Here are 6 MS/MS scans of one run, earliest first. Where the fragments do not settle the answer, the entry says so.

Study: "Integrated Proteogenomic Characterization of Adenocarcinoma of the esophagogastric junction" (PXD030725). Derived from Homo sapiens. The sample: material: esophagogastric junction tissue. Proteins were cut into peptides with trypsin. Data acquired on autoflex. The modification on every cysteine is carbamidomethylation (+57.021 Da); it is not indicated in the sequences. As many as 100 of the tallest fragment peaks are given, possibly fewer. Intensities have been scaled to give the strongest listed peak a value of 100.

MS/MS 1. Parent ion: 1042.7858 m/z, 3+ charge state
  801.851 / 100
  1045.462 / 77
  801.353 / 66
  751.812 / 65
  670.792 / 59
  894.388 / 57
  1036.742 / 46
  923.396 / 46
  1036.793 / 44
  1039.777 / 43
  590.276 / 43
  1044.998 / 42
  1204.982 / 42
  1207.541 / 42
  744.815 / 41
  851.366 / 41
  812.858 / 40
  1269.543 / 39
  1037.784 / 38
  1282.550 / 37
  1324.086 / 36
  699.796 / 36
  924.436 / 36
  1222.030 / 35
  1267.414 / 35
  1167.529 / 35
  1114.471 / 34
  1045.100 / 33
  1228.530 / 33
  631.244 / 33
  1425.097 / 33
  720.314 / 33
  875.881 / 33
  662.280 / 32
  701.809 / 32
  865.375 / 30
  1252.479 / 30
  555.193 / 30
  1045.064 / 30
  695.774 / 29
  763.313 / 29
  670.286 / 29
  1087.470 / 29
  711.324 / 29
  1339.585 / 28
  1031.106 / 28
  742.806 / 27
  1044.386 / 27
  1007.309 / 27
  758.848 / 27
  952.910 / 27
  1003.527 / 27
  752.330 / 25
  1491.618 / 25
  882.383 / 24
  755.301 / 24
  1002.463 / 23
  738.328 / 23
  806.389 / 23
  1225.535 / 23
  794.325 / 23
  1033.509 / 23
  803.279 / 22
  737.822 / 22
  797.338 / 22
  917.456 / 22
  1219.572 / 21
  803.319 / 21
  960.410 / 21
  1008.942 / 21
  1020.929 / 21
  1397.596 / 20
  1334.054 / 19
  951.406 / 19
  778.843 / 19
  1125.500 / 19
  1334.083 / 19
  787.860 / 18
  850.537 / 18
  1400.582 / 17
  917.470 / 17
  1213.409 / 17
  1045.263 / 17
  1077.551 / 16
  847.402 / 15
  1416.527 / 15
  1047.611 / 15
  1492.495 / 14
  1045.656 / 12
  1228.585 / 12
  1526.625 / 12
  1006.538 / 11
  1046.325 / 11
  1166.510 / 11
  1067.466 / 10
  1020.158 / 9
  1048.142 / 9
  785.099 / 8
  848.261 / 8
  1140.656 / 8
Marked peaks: 590.276 = y5, 882.383 = y7, 1067.466 = y9, 1225.535 = y11, 1282.550 = y12, 1397.596 = y13, 763.313 = y14^2, 812.858 = y15^2, 894.388 = y16^2, 794.325 = b6, 851.366 = b7, 1339.585 = b13, 670.286 = b13^2, 751.812 = b14^2, 801.353 = b15^2, 865.375 = b16^2, 951.406 = b18^2, 1087.470 = b21^2, 1207.541 = y11-H2O, 742.806 = b14-H2O^2, 1114.471 = b22-NH3^2, 1425.097 = b27-NH3^2, 1036.793 = precursor-H2O^3, 801.851 = b15^2+i
Interpretation: YCGHLYGLGSGSSYVQN(+0.98)GTGNAYEEEANK, probability 0.85
From protein: CCR4-NOT transcription complex subunit 7 (CNOT7, Q9UIV1)
Neutral mass: 3125.336 Da

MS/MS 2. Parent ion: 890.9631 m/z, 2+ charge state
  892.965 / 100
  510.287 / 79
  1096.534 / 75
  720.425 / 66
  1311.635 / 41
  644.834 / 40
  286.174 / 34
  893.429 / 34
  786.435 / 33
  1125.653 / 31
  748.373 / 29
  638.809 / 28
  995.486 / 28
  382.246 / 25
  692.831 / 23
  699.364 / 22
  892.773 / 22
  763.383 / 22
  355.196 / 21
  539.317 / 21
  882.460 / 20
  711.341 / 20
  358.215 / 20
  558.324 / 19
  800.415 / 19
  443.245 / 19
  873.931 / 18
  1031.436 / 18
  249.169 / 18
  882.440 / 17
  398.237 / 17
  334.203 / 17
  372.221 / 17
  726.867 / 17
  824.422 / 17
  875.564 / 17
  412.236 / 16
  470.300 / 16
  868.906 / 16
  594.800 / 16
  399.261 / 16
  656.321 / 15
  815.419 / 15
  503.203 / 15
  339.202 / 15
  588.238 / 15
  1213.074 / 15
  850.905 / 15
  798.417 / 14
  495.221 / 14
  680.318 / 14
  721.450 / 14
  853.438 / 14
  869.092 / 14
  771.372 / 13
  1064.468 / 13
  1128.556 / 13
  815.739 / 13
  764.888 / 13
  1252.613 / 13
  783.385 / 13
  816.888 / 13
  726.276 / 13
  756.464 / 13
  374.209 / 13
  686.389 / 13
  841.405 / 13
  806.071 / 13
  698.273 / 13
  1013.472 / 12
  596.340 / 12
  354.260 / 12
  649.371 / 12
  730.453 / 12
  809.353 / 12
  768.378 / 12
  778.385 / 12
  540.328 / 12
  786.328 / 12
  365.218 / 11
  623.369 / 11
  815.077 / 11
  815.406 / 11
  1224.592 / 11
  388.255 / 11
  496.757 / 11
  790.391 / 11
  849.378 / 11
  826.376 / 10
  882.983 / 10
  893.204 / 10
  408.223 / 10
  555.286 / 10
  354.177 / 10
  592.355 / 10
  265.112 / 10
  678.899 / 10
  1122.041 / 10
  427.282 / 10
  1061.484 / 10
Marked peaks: 510.287 = y4, 623.369 = y5, 720.425 = y6, 995.486 = y8, 1096.534 = y9, 1224.592 = y10, 1311.635 = y11, 656.321 = y11^2, 748.373 = y13^2, 286.174 = b3, 399.261 = b4, 470.300 = b5, 786.435 = b8, 1061.484 = b10, 790.391 = y14-NH3^2, 539.317 = b6-H2O, 882.440 = precursor-NH3^2, 374.209 = int(PLY)
Interpretation: AITIASQTN(+0.98)CPLYVTK, probability 0.99
From protein: Dihydropyrimidinase-related protein 3 (DPYSL3, Q14195)
Neutral mass: 1779.912 Da

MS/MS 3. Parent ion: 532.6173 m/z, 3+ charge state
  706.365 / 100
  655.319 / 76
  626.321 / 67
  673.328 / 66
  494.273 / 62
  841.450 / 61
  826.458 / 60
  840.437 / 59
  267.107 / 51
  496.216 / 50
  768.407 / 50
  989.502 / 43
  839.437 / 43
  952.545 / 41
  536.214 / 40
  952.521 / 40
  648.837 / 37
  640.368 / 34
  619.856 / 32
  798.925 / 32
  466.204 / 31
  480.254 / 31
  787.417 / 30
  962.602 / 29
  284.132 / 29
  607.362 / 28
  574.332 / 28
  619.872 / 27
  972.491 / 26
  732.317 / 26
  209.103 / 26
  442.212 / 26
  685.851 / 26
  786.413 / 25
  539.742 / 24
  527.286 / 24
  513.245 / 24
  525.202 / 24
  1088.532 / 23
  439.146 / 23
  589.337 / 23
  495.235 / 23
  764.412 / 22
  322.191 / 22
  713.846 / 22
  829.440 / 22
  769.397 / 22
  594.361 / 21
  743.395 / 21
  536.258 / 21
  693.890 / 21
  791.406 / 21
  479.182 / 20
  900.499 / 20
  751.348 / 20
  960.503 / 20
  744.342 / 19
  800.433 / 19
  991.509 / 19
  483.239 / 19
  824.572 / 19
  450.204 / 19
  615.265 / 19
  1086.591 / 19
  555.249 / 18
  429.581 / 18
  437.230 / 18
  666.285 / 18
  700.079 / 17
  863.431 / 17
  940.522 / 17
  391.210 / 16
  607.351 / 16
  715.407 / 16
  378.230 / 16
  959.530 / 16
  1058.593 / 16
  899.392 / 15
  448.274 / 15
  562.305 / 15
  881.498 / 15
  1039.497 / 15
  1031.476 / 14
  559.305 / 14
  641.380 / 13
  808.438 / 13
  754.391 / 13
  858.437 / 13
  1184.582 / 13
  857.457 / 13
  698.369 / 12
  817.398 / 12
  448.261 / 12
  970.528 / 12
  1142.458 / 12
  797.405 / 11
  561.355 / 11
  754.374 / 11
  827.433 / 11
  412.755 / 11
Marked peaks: 284.132 = y2, 513.245 = y4, 626.321 = y5, 826.458 = y7, 989.502 = y8, 706.365 = y12^2, 494.273 = b5, 607.351 = b6, 857.457 = b8, 970.528 = b9, 267.107 = y2-NH3, 495.235 = y4-H2O, 496.216 = y4-NH3, 808.438 = y7-H2O, 972.491 = y8-NH3, 754.391 = y13-NH3^2, 589.337 = b6-H2O, 839.437 = b8-H2O, 952.521 = b9-H2O
Interpretation: ALTAHLYSLLQTQH, probability 0.99
From protein: Arfaptin-2 (ARFIP2, P53365)
Neutral mass: 1594.830 Da
Termini: one end was not made by the enzyme

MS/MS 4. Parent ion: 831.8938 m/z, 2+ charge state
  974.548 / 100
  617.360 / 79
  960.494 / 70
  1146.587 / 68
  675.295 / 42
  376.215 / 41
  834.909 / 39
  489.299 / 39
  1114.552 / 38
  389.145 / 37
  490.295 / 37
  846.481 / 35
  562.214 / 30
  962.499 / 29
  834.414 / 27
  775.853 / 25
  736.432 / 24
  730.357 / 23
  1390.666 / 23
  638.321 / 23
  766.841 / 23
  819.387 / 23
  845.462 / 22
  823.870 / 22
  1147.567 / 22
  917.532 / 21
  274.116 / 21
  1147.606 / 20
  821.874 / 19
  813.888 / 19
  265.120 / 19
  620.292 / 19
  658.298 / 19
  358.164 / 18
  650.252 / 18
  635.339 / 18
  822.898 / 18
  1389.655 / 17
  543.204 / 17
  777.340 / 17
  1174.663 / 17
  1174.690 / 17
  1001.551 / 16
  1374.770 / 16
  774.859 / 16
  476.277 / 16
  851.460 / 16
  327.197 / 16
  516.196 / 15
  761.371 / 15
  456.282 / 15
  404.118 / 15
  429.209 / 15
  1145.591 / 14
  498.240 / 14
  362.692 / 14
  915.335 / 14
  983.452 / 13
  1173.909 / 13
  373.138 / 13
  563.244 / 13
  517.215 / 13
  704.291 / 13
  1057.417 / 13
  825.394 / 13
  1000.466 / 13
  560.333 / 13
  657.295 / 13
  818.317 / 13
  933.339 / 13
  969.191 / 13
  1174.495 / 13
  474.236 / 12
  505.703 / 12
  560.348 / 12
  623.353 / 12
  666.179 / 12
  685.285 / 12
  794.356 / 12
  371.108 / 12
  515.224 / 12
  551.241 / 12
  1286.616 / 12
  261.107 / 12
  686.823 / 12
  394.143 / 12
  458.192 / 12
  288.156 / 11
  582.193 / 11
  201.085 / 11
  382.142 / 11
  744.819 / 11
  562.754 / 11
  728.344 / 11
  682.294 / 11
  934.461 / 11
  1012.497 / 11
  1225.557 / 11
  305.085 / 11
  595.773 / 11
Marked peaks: 376.215 = y3, 489.299 = y4, 560.333 = y5, 617.360 = y6, 845.462 = y8, 960.494 = y9, 1146.587 = y10, 1389.655 = y12, 274.116 = b2, 389.145 = b3, 517.215 = b4, 818.317 = b6, 933.339 = b7, 1174.495 = b10, 686.823 = y12-NH3^2, 766.841 = y13-NH3^2, 685.285 = b5-H2O, 915.335 = b7-H2O, 822.898 = precursor-H2O^2, 404.118 = int(CDQ), 1390.666 = y12+i
Interpretation: ICDQWDN(+0.98)LGALTQK, probability 0.98
From protein: Alpha-actinin-1 (ACTN1, P12814)
Neutral mass: 1661.773 Da

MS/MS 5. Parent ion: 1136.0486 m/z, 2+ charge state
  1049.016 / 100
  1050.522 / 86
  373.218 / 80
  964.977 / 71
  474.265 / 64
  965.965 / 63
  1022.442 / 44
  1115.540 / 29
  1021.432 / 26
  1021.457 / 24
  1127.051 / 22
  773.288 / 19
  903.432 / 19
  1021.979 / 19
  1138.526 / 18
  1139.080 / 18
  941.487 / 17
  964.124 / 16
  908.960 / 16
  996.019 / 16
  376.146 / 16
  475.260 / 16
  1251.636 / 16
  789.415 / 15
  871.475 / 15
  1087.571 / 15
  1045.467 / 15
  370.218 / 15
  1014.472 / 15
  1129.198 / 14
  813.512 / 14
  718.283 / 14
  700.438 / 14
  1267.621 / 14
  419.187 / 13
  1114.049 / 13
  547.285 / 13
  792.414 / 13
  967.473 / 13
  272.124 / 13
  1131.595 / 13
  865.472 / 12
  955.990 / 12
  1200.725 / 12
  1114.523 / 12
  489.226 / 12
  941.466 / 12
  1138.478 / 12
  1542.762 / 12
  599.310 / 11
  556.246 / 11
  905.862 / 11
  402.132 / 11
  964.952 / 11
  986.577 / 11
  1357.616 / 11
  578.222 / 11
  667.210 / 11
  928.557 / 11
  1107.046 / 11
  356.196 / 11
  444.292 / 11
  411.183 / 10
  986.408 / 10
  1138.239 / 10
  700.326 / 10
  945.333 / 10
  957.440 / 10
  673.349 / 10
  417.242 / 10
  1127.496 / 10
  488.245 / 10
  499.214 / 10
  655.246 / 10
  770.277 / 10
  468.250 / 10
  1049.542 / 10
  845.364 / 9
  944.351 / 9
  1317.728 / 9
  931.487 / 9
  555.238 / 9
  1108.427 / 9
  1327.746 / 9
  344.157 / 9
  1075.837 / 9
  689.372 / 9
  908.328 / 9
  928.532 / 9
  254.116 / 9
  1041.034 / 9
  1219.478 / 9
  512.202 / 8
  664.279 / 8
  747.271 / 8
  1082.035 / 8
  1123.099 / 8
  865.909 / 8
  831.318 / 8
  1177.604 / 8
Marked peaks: 373.218 = y3, 474.265 = y4, 700.438 = y6, 813.512 = y7, 928.557 = y8, 1327.746 = y12, 964.977 = y18^2, 1049.016 = y20^2, 272.124 = b3, 555.238 = b6, 944.351 = b10, 356.196 = y3-NH3, 254.116 = b3-H2O, 1127.051 = precursor-H2O^2
Interpretation: SSPAPDGCGDQTLGDLLLTPTR, probability 0.90
From protein: Trifunctional purine biosynthetic protein adenosine-3 (GART, P22102)
Neutral mass: 2270.083 Da
Termini: one end was not made by the enzyme

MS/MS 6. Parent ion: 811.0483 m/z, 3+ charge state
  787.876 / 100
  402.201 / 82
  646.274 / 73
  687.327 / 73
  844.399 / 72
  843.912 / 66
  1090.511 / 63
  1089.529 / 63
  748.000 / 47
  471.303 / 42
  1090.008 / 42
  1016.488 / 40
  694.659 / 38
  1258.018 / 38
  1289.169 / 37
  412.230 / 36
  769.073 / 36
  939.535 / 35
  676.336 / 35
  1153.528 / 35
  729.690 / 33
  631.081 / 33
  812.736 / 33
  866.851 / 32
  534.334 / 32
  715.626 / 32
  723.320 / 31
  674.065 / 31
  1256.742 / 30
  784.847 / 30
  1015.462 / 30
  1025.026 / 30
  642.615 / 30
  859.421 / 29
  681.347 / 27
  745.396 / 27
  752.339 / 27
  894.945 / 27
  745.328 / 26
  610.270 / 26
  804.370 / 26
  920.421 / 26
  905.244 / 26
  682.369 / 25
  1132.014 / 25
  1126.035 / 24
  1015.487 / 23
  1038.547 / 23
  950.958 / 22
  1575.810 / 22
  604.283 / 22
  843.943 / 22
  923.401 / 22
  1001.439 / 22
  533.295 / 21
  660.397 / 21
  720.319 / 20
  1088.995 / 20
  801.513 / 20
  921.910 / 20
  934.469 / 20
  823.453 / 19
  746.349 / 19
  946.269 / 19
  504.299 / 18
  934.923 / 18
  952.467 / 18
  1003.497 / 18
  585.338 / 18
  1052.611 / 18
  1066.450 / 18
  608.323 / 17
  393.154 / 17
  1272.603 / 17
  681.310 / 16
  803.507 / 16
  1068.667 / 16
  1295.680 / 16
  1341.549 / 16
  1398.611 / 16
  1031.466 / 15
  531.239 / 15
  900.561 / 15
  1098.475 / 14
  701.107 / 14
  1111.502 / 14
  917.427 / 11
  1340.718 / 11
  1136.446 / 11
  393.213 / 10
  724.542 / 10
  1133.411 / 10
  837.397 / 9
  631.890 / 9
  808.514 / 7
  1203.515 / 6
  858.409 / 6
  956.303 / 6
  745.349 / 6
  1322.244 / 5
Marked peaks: 1090.511 = y9, 687.327 = y12^2, 843.912 = y15^2, 950.958 = y17^2, 1015.487 = y18^2, 1088.995 = y19^2, 402.201 = b3, 531.239 = b4, 646.274 = b5, 745.349 = b6, 858.409 = b7
Interpretation: (+26.02)-IDFEDVIAEPEGTHSFDGIWK, probability 0.40
Neutral mass: 2430.123 Da